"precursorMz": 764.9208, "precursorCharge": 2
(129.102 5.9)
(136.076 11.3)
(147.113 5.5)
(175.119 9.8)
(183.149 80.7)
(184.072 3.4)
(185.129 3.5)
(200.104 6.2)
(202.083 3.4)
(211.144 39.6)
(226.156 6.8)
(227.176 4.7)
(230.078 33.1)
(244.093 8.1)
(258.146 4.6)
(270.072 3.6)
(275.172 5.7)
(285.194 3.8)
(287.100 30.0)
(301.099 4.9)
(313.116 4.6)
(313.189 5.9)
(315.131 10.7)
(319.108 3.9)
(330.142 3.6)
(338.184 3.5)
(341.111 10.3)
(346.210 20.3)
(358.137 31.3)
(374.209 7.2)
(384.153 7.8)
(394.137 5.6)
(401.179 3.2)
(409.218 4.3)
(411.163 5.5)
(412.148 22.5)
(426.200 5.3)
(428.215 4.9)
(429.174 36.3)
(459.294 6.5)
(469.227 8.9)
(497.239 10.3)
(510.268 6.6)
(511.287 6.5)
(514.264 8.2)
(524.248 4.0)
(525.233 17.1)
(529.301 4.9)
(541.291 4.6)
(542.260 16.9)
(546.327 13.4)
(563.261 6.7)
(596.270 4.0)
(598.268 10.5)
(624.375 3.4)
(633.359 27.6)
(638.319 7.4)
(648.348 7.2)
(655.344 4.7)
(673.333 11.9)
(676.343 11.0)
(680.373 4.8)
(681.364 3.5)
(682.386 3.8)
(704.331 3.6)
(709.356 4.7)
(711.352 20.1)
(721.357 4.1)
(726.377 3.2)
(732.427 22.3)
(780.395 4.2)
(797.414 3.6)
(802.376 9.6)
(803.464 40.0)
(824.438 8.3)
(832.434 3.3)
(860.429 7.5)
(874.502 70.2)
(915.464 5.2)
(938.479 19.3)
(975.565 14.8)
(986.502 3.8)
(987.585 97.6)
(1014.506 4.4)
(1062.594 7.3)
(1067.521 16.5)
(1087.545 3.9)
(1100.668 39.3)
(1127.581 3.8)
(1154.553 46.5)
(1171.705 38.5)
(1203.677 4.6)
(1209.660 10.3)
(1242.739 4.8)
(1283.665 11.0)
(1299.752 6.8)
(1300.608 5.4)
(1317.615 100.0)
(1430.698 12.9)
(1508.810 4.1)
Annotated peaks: 147.113 y(1) +K, 275.172 y(2) +Q, 346.210 y(3) +A, 459.294 y(4) +I, 546.327 y(5) +S, 633.359 y(6) +S, 732.427 y(7) +V, 803.464 y(8) +A, 874.502 y(9) +A, 987.585 y(10) +L, 1100.668 y(11) +I, 1171.705 y(12) +A, 1242.739 y(13) +A, 230.078 b(2) +ND, 287.100 b(3) +G, 358.137 b(4) +A, 429.174 b(5) +A, 542.260 b(6) +I, 655.344 b(7) +L, 726.377 b(8) +A, 797.414 b(9) +A, 129.102 y(1)-H2O, 258.146 y(2)-NH3, 529.301 y(5)-NH3, 270.072 b(3)-NH3, 341.111 b(4)-NH3, 411.163 b(5)-H2O, 412.148 b(5)-NH3, 524.248 b(6)-H2O, 525.233 b(6)-NH3, 638.319 b(7)-NH3, 709.356 b(8)-NH3, 780.395 b(9)-NH3, 202.083 a(2), 330.142 a(4), 401.179 a(5), 514.264 a(6), 185.129 int AI, 200.104 int AQ, 227.176 int IL, 244.093 int DGA, 313.189 int IAQ, 315.131 int DGAA
Proposed sequence: NDGAAILAAVSSIAQK
Probability: 99%
Also possible: none found
Modifications: none | Molecular formula: C65H113N19O23 | Calculated mass: 1527.8257 Da | Mass error: +0.9 ppm | Matched intensity: 52% | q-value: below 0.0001 | Protein match: NADH-ubiquinone oxidoreductase 75 kDa subunit, mitochondrial (NDUFS1, P28331) | Position in protein: 484-499 | Protein's organism: Homo sapiens | Measured neutral mass: 1527.827 Da

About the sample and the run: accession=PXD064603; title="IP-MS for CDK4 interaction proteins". The analysed material came from Homo sapiens. Flag immunoprecipitation-mass spectrometry was used to find proteins that interact with CDK4, seeking deubiquitinases that control CDK4 stability. HEK-293T cells were transfected with Flag-tagged CDK4 or an empty Flag vector and the anti-Flag pull-downs were compared. Sample conditions: strain: HEK-293T; material: cells; genotype: Flag-CDK4 overexpression; treatment: anti-Flag immunoprecipitation; time: 48 h after transfection; extract: Flag M2-agarose pull-down, SDS-PAGE. enzyme=trypsin. How were the spectra acquired? On Orbitrap Fusion Lumos, using HCD.